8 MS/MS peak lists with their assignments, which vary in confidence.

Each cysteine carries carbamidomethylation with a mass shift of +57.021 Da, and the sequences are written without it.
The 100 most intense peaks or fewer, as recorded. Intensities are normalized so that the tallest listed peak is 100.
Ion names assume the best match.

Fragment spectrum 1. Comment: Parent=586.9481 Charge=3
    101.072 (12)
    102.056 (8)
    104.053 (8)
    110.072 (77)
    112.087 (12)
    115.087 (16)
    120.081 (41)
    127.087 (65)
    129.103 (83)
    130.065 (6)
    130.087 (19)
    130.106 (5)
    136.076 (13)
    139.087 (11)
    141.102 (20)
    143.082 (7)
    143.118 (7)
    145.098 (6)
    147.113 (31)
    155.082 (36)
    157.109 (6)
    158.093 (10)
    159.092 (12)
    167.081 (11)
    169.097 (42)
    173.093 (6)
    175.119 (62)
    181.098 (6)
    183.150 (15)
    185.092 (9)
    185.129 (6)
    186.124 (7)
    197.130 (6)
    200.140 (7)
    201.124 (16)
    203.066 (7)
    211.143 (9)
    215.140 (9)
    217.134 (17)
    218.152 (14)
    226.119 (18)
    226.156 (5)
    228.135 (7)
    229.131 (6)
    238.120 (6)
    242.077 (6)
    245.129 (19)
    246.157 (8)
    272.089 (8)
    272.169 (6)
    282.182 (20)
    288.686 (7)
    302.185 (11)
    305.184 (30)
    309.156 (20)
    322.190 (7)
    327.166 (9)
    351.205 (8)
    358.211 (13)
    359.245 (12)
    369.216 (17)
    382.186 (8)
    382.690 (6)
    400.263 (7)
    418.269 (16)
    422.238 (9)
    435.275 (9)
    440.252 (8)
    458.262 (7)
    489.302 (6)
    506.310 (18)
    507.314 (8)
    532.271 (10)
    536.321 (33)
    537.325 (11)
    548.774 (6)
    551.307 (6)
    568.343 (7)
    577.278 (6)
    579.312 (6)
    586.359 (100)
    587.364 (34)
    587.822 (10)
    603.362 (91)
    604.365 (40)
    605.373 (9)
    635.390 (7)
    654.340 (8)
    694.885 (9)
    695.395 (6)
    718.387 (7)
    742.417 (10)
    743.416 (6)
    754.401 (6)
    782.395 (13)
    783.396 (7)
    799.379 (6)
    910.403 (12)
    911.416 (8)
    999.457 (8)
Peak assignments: 147.113 y1 +K, 218.152 y2 +A, 532.271 y5 +AEN, 742.417 y7 +PL, 129.103 y1-H2O, 130.087 y1-NH3, 200.140 y2-H2O, 201.124 y2-NH3, 127.087 b2-NH3^2, 654.340 b5-H3PO4, 782.395 b6-H3PO4, 282.182 PLA internal, 101.072 immonium Q, 102.056 immonium E, 110.072 immonium H, 112.087 immonium R-NH3, 159.092 immonium W, 130.106 y1-H2O iso1, 743.416 y7 iso1, 783.396 b6-H3PO4 iso1
Peptide matches:
1. RLS(+79.97)WEQHPLAENAK: 90%
Bonds covered: 4 of 13
Organism: Neurospora crassa
Order not fixed by the main ion series: R1-H7, P8-L9, A10-N12

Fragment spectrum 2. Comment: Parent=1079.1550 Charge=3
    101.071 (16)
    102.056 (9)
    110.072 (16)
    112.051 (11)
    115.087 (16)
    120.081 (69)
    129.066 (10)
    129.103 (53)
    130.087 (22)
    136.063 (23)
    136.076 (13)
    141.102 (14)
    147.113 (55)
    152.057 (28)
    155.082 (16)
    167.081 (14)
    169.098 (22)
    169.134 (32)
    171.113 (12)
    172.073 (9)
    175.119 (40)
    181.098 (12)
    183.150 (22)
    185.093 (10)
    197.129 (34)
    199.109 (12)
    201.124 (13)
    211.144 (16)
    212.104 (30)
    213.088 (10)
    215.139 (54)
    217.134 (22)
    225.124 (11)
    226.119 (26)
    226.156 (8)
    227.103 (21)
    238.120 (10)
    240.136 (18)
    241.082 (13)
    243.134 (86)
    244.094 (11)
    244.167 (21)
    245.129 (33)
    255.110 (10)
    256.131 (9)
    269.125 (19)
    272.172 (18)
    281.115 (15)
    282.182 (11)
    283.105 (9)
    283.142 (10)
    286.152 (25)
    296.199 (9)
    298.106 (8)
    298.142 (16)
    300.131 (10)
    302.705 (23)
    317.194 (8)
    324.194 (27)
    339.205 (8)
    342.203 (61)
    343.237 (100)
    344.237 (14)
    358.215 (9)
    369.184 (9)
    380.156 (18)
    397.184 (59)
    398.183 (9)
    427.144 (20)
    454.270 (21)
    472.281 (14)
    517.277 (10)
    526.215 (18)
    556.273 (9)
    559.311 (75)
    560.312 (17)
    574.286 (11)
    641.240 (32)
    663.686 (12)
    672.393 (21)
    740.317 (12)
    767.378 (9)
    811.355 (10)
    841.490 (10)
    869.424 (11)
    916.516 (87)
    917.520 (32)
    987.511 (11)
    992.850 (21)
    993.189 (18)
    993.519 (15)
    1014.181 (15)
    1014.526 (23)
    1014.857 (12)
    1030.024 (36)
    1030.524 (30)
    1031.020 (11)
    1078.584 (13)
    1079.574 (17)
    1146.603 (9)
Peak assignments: 147.113 y1 +K, 343.237 y3 +PV, 472.281 y4 +E, 559.311 y5 +S, 672.393 y6 +I, 916.516 y8 +PF, 1146.603 y10 +TE, 243.134 b2 +EI, 342.203 b3 +V, 869.424 b8, 129.103 y1-H2O, 130.087 y1-NH3, 454.270 y4-H2O, 225.124 b2-H2O, 324.194 b3-H2O, 102.056 a1, 215.139 a2, 244.094 ADG internal, 269.125 PNG internal, 282.182 PLA internal, 283.142 GQP internal, 300.131 NGQ internal, 339.205 QPL internal, 358.215 PFI internal, 397.184 PNGQ internal, 574.286 PFISE internal, 101.071 immonium Q, 120.081 immonium F, 344.237 y3 iso1, 560.312 y5 iso1, 917.520 y8 iso1
Peptide matches:
1. EIVMPNGQPLAGNGAADGDS(+79.97)DTEPFISEPVK: 85%
Bonds covered: 10 of 30
Organism: Neurospora crassa
Order not fixed by the main ion series: E1-I2, M4-Q8, P9-D21, T22-E23, P24-F25, P29-V30

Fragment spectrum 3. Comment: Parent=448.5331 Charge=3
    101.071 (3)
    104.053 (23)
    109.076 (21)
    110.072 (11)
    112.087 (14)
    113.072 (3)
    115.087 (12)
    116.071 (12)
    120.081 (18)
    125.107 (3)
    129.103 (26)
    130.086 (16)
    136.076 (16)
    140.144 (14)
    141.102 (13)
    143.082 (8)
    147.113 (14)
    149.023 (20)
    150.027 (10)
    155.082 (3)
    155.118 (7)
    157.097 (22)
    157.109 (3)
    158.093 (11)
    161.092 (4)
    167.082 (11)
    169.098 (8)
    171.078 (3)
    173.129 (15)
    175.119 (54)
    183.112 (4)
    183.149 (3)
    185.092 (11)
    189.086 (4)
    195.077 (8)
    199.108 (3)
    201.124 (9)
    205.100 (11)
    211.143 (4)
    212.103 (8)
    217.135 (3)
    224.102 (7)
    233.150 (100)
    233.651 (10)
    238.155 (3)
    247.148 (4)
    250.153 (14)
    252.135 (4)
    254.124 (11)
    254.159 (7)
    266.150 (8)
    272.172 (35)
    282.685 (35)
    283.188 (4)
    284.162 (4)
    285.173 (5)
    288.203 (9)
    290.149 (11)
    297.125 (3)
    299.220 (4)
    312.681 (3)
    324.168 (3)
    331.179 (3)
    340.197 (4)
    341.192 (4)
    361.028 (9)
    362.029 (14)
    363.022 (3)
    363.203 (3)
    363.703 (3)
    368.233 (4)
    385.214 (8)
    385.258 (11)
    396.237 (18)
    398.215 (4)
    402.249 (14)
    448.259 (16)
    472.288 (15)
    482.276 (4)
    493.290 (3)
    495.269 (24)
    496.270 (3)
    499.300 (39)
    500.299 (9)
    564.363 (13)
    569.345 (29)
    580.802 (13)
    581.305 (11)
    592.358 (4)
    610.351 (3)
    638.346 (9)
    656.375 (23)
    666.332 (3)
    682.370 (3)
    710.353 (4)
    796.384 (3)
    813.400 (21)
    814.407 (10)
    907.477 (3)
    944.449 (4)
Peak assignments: 175.119 y1 +R, 288.203 y2 +L, 402.249 y3 +N, 499.300 y4 +P, 250.153 y4^2, 201.124 b2 +LS, 157.109 y1-H2O, 158.093 y1-NH3, 482.276 y4-NH3, 682.370 y6-H3PO4, 813.400 y7-H3PO4, 944.449 y8-H3PO4, 183.112 b2-H2O, 284.162 b3-H2O, 173.129 a2, 104.053 immonium M, 112.087 immonium R-NH3, 500.299 y4 iso1, 814.407 y7-H3PO4 iso1
Peptide matches:
1. LSTMMS(+79.97)NPNLR: 99%
Bonds covered: 5 of 10
Organism: Neurospora crassa
Order not fixed by the main ion series: L1-S2, T3-N7

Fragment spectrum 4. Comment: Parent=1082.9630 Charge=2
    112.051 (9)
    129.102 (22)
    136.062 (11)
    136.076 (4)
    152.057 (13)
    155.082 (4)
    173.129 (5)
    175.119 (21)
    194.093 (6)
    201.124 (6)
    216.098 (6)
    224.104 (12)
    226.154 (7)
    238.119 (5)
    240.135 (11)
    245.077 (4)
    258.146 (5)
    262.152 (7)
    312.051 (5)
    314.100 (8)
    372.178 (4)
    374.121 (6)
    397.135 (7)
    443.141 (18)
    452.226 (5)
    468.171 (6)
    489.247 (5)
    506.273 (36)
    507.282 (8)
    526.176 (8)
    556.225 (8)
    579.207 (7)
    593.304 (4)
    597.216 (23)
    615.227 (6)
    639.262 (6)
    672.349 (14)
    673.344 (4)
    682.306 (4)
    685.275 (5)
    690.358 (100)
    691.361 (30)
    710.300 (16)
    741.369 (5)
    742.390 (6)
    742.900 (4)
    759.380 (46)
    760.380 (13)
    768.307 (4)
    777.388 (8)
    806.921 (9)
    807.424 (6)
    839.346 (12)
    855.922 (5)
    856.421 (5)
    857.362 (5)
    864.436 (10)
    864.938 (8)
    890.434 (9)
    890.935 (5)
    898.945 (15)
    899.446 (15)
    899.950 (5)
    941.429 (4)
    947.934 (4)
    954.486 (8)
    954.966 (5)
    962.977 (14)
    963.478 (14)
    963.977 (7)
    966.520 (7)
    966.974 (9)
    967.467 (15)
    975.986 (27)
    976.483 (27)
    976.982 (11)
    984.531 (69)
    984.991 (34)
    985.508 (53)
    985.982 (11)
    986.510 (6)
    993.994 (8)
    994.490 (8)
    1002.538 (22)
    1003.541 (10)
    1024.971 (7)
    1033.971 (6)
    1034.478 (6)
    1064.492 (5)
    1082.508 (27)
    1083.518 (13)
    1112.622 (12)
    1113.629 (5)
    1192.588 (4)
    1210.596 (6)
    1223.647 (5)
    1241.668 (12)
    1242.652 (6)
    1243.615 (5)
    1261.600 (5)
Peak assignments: 175.119 y1 +R, 262.152 y2 +S, 506.273 y4 +PF, 593.304 y5 +S, 690.358 y6 +P, 857.362 y7 +S(+79.97), 1210.596 y10 +KPK, 855.922 y14^2, 489.247 y4-NH3, 672.349 y6-H2O, 759.380 y7-H3PO4, 839.346 y7-H2O, 984.531 y9-H3PO4, 1064.492 y9-H2O, 1112.622 y10-H3PO4, 1192.588 y10-H2O, 1241.668 y11-H3PO4, 742.390 y13-H3PO4^2, 806.921 y14-H3PO4^2, 864.436 y15-H3PO4^2, 947.934 y16-H3PO4^2, 155.082 b2-H2O, 615.227 b6-H3PO4, 1033.971 prec-H3PO4^2, 226.154 KP internal, 240.135 EK-H2O internal, 245.077 DE internal, 258.146 EK internal, 372.178 EEI internal, 374.121 DEE internal, 691.361 y6 iso1, 760.380 y7-H3PO4 iso1, 807.424 y14-H3PO4^2 iso1, 856.421 y14^2 iso1, 864.938 y15-H3PO4^2 iso1, 1034.478 prec-H3PO4^2 iso1, 1113.629 y10-H3PO4 iso1
Peptide matches:
1. ATS(+79.97)DEEIEKPKS(+79.97)PSPFSR: 95%
Bonds covered: 8 of 17
Organism: Neurospora crassa
Order not fixed by the main ion series: A1-D4, E5-E8, K9-K11, P15-F16

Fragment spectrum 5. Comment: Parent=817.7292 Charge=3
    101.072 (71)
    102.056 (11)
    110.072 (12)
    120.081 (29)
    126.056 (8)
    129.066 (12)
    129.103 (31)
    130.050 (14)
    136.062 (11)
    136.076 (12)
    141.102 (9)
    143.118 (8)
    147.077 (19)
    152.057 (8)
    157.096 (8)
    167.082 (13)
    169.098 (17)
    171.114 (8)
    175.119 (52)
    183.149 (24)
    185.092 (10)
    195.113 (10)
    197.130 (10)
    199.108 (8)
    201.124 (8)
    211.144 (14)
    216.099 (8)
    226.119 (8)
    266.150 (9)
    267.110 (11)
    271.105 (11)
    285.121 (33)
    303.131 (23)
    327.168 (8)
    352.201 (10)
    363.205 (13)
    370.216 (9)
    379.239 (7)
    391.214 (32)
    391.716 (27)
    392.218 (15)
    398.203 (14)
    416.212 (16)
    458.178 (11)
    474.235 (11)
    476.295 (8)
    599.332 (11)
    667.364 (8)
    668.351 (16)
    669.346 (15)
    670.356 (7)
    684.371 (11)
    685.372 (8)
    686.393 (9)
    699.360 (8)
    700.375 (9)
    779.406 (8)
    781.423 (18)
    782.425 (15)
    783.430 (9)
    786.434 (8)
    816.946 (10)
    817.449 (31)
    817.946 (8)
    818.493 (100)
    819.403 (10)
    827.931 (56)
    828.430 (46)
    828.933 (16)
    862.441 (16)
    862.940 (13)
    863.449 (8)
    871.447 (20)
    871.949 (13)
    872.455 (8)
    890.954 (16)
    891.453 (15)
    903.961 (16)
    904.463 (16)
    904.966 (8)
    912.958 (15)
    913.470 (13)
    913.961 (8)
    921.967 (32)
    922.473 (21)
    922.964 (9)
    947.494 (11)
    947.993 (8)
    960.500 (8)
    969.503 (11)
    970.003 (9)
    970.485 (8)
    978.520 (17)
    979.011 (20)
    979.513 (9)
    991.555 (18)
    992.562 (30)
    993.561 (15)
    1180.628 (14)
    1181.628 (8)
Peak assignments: 175.119 y1 +R, 786.434 y6, 599.332 y10^2, 700.375 y12^2 +AM, 779.406 y14^2 +SA, 827.931 y15^2 +P, 303.131 b3 +SSQ, 416.212 b4 +I, 1180.628 y10-NH3, 819.403 y15-NH3^2, 862.441 y16-H3PO4^2, 912.958 y17-H3PO4^2, 969.503 y18-H3PO4^2, 285.121 b3-H2O, 398.203 b4-H2O, 699.360 b7-H3PO4, 147.077 a2, 327.168 PSAA internal, 101.072 immonium Q, 828.430 y15^2 iso1, 828.933 y15^2 iso2, 862.940 y16-H3PO4^2 iso1, 863.449 y16-H3PO4^2 iso2, 970.003 y18-H3PO4^2 iso1, 1181.628 y10-NH3 iso1
Peptide matches:
1. SSQILTS(+79.97)PSAAMPSARPLSWQR: 50%
2. SSQILT(+79.97)SPSAAMPSARPLSWQR: 15%
3. SS(+79.97)QILTSPSAAMPSARPLSWQR: 10%
4. S(+79.97)SQILTSPSAAMPSARPLSWQR: 10%
Same sequence; the site is what is uncertain.
Organism: Neurospora crassa

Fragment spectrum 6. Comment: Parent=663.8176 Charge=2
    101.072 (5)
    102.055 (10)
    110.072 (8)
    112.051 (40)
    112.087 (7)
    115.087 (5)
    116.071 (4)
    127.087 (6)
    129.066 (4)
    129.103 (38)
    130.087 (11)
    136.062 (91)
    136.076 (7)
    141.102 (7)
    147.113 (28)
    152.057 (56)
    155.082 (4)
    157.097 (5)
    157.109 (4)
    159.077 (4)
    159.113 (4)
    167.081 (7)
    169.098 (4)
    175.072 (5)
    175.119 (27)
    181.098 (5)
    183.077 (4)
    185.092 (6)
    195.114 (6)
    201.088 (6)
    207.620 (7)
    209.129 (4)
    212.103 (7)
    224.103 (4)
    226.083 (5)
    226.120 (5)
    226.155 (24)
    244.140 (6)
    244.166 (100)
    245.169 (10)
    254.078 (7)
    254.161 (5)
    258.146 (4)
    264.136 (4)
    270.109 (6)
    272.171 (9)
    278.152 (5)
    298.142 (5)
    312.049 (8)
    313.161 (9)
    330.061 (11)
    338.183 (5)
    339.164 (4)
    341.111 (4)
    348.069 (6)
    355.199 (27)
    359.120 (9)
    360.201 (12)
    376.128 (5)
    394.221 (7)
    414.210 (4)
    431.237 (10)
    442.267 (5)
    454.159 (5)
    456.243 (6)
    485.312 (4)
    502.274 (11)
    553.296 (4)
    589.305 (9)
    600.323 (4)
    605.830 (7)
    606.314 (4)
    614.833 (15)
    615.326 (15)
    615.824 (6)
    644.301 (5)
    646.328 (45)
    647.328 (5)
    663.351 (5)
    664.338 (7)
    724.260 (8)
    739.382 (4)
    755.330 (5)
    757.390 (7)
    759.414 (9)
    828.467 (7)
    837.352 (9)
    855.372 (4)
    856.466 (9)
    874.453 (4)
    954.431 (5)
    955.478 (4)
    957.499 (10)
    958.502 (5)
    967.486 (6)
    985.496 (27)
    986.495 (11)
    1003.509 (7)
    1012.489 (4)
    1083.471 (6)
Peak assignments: 147.113 y1 +K, 244.166 y2 +P, 244.140 b2 +RS, 855.372 b7, 954.431 b8 +V, 1083.471 b9 +E, 129.103 y1-H2O, 130.087 y1-NH3, 226.155 y2-H2O, 355.199 y3-H2O, 313.161 b3-H3PO4, 414.210 b4-H3PO4, 644.301 b6-H3PO4, 724.260 b6-H2O, 757.390 b7-H3PO4, 837.352 b7-H2O, 856.466 b8-H3PO4, 985.496 b9-H3PO4, 614.833 prec-H3PO4^2, 102.055 immonium E, 112.087 immonium R-NH3, 245.169 y2 iso1, 986.495 b9-H3PO4 iso1
Peptide matches:
1. RSS(+79.97)TETLVEPK: 70%
2. RSST(+79.97)ETLVEPK: 25%
Same sequence; the site is what is uncertain.
Organism: Neurospora crassa

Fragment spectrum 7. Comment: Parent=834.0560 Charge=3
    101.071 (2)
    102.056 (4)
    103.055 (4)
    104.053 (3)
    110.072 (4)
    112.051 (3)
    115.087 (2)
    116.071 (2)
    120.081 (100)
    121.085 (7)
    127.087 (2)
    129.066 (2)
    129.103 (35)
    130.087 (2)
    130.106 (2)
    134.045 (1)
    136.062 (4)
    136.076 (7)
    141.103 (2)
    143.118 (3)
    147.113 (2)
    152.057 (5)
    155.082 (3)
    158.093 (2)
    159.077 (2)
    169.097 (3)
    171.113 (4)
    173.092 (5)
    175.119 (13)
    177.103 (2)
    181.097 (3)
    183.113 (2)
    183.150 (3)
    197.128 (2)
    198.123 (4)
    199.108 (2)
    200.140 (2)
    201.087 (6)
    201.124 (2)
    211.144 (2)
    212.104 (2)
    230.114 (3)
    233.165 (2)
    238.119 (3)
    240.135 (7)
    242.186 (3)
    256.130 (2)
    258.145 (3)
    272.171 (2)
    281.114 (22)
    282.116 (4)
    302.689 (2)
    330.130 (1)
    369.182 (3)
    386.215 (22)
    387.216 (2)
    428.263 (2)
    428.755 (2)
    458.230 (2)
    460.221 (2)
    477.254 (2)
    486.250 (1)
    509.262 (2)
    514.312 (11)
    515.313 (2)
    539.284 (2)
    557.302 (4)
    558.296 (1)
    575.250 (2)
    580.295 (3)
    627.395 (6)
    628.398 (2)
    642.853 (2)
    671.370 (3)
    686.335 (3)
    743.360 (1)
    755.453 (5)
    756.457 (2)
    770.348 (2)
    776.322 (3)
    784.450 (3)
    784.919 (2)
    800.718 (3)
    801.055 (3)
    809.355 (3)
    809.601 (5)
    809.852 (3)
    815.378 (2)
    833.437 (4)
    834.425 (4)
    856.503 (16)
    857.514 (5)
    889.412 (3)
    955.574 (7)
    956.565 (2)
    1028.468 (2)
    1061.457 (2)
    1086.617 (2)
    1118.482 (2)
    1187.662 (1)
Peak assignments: 175.119 y1 +R, 386.215 y3 +PN, 514.312 y4 +K, 627.395 y5 +L, 755.453 y6 +Q, 856.503 y7 +T, 428.755 y7^2, 955.574 y8 +V, 1086.617 y9 +M, 1187.662 y10 +T, 642.853 y11^2 +P, 671.370 y12^2 +G, 158.093 y1-NH3, 198.123 b2-H3PO4, 460.221 b4-H3PO4, 575.250 b5-H3PO4, 776.322 b7-H3PO4, 889.412 b8-H3PO4, 1061.457 b10-H3PO4, 1118.482 b11-H3PO4, 127.087 GP-CO internal, 143.118 LG-CO internal, 155.082 GP internal, 171.113 LG internal, 181.097 PT-H2O internal, 183.113 VT-H2O internal, 199.108 PT internal, 201.124 VT internal, 212.104 PN internal, 230.114 TQ internal, 238.119 GPT-H2O internal, 242.186 LK internal, 256.130 GPT internal, 101.071 immonium Q, 104.053 immonium M, 120.081 immonium F, 121.085 immonium F iso1, 387.216 y3 iso1, 515.313 y4 iso1, 628.398 y5 iso1, 756.457 y6 iso1, 857.514 y7 iso1
Peptide matches:
1. KS(+79.97)FDDSNLGDGPTMVTQLKPNR: 55%
2. KSFDDS(+79.97)NLGDGPTMVTQLKPNR: 45%
Same sequence; the site is what is uncertain.
Organism: Neurospora crassa

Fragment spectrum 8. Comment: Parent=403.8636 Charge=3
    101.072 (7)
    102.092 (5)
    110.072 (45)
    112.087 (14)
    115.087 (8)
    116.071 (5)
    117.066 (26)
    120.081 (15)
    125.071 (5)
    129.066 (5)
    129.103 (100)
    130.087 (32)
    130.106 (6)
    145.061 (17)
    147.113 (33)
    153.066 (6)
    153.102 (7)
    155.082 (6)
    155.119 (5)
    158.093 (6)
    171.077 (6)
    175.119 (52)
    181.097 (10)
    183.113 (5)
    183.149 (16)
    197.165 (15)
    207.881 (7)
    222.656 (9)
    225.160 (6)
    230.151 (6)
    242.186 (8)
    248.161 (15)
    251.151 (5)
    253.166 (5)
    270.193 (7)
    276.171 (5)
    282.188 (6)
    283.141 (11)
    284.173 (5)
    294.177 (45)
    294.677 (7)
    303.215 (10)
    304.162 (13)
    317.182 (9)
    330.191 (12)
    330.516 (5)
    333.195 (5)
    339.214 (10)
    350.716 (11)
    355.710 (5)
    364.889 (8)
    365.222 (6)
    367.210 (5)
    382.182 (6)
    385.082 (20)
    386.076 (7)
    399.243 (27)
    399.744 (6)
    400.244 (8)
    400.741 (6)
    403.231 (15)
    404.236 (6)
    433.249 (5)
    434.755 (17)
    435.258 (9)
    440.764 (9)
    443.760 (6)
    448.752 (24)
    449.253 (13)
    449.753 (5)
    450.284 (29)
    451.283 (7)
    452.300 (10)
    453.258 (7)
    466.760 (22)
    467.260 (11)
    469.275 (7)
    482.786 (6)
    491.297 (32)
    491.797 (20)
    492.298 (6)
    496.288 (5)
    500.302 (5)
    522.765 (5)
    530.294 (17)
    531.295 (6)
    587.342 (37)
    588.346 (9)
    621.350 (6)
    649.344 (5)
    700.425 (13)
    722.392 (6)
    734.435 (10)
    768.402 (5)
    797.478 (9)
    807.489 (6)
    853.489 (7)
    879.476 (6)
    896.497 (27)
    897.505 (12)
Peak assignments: 175.119 y1 +R, 303.215 y2 +K, 450.284 y3 +F, 587.342 y4 +H, 294.177 y4^2, 700.425 y5 +L, 350.716 y5^2, 797.478 y6 +P, 399.243 y6^2, 145.061 b2 +GS, 158.093 y1-NH3, 440.764 y7-H3PO4^2, 117.066 a2, 110.072 immonium H, 112.087 immonium R-NH3, 120.081 immonium F, 294.677 y4^2 iso1, 399.744 y6^2 iso1, 451.283 y3 iso1, 588.346 y4 iso1
Peptide matches:
1. GSST(+79.97)PLHFKR: 85%
2. GSS(+79.97)TPLHFKR: 10%
Same sequence; the site is what is uncertain.
Bonds covered: 7 of 9
Organism: Neurospora crassa
Order not fixed by the main ion series: G1-S2, S3-T4

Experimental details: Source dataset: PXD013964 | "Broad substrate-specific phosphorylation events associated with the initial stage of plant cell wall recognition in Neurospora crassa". Species sampled: Neurospora crassa. The protein sample was treated with trypsin for digestion. Acquisition instrument: Q Exactive.